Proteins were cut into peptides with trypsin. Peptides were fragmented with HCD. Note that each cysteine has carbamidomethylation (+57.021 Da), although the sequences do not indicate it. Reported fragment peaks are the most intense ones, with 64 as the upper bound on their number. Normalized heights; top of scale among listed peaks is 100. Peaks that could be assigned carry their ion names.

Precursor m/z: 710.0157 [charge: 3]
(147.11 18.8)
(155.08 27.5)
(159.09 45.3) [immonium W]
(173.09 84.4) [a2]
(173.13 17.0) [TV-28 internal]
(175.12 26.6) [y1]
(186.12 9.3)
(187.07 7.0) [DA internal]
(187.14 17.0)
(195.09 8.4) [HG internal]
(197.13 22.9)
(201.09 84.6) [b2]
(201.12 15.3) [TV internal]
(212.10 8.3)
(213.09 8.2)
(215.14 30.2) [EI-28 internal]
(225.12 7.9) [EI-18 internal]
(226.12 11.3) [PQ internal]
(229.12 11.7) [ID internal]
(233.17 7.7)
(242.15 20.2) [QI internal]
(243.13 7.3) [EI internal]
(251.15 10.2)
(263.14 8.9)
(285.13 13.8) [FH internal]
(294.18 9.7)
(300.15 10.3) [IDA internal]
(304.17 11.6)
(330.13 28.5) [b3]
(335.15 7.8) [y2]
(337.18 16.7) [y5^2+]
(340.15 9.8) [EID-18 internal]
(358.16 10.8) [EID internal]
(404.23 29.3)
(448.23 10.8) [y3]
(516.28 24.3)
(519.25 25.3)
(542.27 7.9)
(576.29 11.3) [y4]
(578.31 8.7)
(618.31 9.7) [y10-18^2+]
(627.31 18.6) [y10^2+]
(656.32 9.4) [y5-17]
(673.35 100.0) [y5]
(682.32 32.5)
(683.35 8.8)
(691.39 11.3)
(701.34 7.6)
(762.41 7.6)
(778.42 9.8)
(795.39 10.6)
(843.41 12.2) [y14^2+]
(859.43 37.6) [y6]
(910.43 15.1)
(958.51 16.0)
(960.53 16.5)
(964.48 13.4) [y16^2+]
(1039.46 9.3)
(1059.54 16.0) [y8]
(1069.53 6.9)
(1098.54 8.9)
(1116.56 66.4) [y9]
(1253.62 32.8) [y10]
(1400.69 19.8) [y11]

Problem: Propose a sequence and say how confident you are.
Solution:
1) AEEIDAVFHGTVWPQICR, very high, 99%